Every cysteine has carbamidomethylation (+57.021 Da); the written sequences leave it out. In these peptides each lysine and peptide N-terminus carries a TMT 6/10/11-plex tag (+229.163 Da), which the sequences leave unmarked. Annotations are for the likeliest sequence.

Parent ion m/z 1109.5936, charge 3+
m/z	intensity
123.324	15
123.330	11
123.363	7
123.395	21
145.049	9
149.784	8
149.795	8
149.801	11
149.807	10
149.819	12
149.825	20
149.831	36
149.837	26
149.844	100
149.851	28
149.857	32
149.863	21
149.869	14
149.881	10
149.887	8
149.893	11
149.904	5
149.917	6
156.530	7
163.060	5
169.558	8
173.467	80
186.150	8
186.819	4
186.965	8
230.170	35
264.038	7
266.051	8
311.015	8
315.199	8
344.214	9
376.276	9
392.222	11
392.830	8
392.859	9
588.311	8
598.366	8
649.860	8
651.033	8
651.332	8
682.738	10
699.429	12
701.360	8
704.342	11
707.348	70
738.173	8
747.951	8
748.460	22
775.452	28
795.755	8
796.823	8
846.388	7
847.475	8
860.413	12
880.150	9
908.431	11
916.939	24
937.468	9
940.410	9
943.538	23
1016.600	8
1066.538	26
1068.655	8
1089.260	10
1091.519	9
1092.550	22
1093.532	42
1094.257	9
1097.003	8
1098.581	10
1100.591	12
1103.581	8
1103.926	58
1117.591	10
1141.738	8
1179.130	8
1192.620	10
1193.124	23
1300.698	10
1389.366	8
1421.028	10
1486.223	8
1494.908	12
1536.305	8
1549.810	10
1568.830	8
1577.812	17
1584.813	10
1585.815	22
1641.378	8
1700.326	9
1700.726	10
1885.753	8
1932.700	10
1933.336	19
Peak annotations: 376.276: y1 +K, 775.452: y5, 943.538: y7 +PA, 699.429: y9^2 +PK, 1494.908: y10 +P, 747.951: y10^2, 344.214: b1 +N, 916.939: b15^2, 1192.620: b18^2 +PPK, 908.431: b15-NH3^2, 1103.581: precursor-H2O^3, 1103.926: precursor-NH3^3, 230.170: tag ion, 1193.124: b18^2 M+1
Call: NQQQSSSSSSRPSQNPPKPAPSSQK
Conf.: probable
PTMs: only the fixed ones | Formula: C130[13C]12H235N40[15N]3O48 | Matched intensity: 18% | Bond coverage: 6 of 24 | Protein match: Putative signal recognition particle protein (CTHT_0006870, G0RYJ0) | Residues: 37-61 | Precursor neutral mass: 3325.759 Da | Residues the ladder does not order: Q2-N15, P17-K18, P19-A20, P21-Q24

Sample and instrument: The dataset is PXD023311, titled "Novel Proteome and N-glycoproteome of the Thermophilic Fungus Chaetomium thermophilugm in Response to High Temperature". Organism(s): Thermochaetoides thermophila. The sample: strain: CGMCC 3.17990; material: mycelium; medium: CCM medium; time: 3 days growth; temperature: 30, 50 and 55 °C mixed in one TMT set; fraction: 3. Proteolysis: trypsin. Data were collected with HCD fragmentation on Q Exactive Plus.